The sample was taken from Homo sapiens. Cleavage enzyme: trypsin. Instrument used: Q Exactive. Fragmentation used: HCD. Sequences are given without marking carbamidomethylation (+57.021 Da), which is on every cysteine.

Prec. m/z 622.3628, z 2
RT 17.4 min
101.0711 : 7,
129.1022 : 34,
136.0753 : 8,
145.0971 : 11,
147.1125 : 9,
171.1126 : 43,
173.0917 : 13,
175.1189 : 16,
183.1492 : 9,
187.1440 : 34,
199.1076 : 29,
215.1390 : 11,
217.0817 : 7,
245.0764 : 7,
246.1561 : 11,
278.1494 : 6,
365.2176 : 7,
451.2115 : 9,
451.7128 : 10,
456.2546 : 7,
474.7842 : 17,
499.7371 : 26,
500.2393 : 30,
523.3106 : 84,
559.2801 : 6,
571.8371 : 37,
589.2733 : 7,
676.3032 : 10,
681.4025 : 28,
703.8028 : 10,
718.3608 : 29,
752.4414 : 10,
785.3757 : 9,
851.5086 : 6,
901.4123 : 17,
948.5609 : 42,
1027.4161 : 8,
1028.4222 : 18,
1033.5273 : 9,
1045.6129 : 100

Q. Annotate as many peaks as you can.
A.
mz,ion
175.12,y1
456.25,y4
681.40,y6
752.44,y7
851.51,y8
948.56,y9
474.78,y9²⁺
1045.61,y10
523.31,y10²⁺
571.84,y11²⁺
199.11,b2
278.15,b3-H2O
171.11,a2
365.22,int. PPVA

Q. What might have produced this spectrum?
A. TPPPVAPKPPSR
Chance of being right: 99%

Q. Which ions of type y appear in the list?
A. y1, y4, y6, y7, y8, y9, y10 and y11.

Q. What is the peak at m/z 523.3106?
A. The ion y10²⁺ accounts for m/z 523.3106: the last 10 residues (PPVAPKPPSR), charge 2+.